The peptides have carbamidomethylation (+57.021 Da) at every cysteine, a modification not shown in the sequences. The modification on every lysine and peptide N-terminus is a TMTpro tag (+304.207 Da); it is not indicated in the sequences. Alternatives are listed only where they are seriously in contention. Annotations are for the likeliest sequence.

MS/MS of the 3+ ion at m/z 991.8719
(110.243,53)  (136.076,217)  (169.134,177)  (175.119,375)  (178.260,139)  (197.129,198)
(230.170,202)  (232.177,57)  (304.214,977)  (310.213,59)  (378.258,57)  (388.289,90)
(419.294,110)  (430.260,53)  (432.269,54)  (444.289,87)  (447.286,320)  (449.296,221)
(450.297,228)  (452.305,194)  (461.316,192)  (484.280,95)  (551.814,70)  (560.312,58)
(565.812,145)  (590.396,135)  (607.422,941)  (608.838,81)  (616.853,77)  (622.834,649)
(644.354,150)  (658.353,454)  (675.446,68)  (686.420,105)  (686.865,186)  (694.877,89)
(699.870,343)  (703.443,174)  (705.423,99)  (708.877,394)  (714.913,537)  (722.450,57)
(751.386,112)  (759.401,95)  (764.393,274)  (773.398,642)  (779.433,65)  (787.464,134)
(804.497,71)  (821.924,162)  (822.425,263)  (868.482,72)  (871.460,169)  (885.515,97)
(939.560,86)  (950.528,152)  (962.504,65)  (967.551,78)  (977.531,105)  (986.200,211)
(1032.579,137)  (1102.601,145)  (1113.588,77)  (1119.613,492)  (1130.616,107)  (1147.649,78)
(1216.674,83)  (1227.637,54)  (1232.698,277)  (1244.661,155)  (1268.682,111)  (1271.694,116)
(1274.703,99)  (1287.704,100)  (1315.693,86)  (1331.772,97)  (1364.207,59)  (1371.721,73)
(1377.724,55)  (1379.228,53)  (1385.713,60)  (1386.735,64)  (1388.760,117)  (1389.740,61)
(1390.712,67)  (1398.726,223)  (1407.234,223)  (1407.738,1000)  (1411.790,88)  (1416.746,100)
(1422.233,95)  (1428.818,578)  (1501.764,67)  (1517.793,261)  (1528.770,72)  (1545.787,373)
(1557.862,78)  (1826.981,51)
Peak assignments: 304.21 -> y_2²⁺; 607.42 -> y_2; 622.83 -> b_7²⁺; 773.40 -> b_10²⁺; 1428.82 -> y_9; 714.91 -> y_9²⁺; 1119.61 -> y_6; 658.35 -> b_8²⁺; 708.88 -> b_9²⁺; 175.12 -> y_1; 1545.79 -> b_10; 699.87 -> b_9-H2O²⁺; 1232.70 -> y_7; 764.39 -> b_10-H2O²⁺; 822.43 -> b_11²⁺ isotope; 1517.79 -> a_10; 1398.73 -> b_9-H2O; 136.08 -> immonium Y; 986.20 -> precursor-NH3³⁺; 197.13 -> int(PV); 461.32 -> b_1; 169.13 -> int(PV-CO); 703.44 -> b_3; 871.46 -> b_12²⁺; 821.92 -> b_11²⁺; 1244.66 -> b_7; 950.53 -> b_5-NH3; 565.81 -> b_6²⁺; 1032.58 -> y_5; 590.40 -> y_2-NH3; 787.46 -> b_4-NH3; 1388.76 -> a_9; 1130.62 -> b_6; 686.42 -> b_3-NH3; 1287.70 -> a_8; 1416.75 -> b_9; 705.42 -> y_3-NH3; 885.52 -> y_4; 1331.77 -> y_8; 484.28 -> b_5²⁺; 1411.79 -> y_9-NH3; 1315.69 -> b_8; 939.56 -> a_5; 1216.67 -> a_7; 1557.86 -> y_10; 967.55 -> b_5; 1113.59 -> b_6-NH3; 616.85 -> y_7²⁺; 868.48 -> y_4-NH3; 1528.77 -> b_10-NH3; 804.50 -> b_4; 675.45 -> a_3; 962.50 -> b_14-H2O²⁺; 779.43 -> y_10²⁺; 310.21 -> int(PVI); 560.31 -> y_6²⁺; 722.45 -> y_3; 1227.64 -> b_7-NH3
Call: RLETYYNATEPVISFYDKR - confident
PTMs: only the fixed ones
Formula: C124[13C]14H211N29[15N]4O39
Calculated monoisotopic mass: 2972.5893 Da
Share of listed intensity explained: 71%
Species: Mus musculus
Observed mass: 2972.594 Da
Order taken from the database: L2-E3

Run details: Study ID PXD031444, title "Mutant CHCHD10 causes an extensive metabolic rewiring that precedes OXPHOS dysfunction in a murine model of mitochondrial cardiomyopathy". Sample organism: Mus musculus. Conditions of this sample: material: heart. The digestion used trypsin. MS2 spectra: HCD, acquired on Orbitrap Fusion Lumos.